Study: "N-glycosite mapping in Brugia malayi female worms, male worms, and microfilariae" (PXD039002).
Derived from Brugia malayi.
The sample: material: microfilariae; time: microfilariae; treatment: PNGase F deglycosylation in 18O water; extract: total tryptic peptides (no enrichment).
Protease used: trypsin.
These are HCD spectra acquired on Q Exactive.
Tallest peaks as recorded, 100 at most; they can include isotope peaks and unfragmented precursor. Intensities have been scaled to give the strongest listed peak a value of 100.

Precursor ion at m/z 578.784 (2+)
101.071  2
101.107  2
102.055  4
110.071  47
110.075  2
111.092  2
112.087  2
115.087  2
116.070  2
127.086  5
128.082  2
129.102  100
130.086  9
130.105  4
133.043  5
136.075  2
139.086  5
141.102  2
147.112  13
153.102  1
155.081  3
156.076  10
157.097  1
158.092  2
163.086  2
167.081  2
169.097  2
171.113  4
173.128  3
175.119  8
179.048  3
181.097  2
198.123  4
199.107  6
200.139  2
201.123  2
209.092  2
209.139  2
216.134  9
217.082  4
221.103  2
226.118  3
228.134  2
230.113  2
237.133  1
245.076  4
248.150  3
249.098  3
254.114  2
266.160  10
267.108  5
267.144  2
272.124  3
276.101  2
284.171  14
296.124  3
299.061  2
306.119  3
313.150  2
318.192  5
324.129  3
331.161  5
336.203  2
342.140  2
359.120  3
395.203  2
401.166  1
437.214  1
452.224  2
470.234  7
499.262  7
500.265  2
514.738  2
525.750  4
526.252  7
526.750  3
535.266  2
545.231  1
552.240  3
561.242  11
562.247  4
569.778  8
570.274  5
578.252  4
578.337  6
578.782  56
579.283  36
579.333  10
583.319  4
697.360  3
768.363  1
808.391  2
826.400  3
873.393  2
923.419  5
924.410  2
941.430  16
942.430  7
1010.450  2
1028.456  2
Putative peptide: SKDENLGEHK, confident, 99%
Mods: none
Elemental formula: C47H77N15O19
Monoisotopic mass: 1155.5520 Da
Cleavages seen: 8 of 9
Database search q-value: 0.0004
Organism: Brugia malayi
Observed mass: 1155.553 Da
Stretches of unproven order: G7-E8
Peak assignments: 101.11 is imm K, 102.06 is imm E, 110.07 is imm H, 129.10 is y1-H2O, 130.09 is y1-NH3, 130.11 is y1-H2O iso1, 147.11 is y1, 198.12 is b2-H2O, 199.11 is b2-NH3, 216.13 is b2, 266.16 is y2-H2O, 267.14 is y2-NH3, 284.17 is y2, 306.12 is int. GEH-H2O, 313.15 is b3-H2O, 324.13 is int. GEH, 331.16 is b3, 359.12 is int. DEN, 395.20 is y3-H2O, 437.21 is int. LGEH, 452.22 is y4-H2O, 470.23 is y4, 535.27 is y9++, 569.78 is parent-H2O++, 570.27 is parent-H2O++ iso1, 578.78 is parent++, 579.28 is parent++ iso1, 583.32 is y5, 697.36 is y6, 808.39 is y7-H2O, 826.40 is y7, 873.39 is b8, 923.42 is y8-H2O, 924.41 is y8-NH3, 941.43 is y8, 942.43 is y8 iso1, 1010.45 is b9